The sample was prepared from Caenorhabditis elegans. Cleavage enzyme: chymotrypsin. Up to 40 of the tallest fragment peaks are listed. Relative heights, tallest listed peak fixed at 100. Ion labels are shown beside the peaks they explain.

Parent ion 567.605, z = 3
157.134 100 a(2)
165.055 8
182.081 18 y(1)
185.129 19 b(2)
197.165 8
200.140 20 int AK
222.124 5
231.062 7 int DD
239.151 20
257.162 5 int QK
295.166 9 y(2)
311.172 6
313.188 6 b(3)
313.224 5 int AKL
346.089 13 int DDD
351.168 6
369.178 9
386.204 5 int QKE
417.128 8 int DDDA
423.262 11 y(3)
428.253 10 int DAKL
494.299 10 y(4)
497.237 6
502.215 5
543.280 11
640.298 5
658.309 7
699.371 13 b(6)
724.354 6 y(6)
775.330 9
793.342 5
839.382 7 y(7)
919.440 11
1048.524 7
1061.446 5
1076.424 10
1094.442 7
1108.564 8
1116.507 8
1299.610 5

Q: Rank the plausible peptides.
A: AIQKEEYDDDAKLY
Posterior probability: 99%

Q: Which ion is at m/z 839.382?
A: Assignment for m/z 839.382: y(7), i.e. the last 7 residues (DDDAKLY), charge 1+.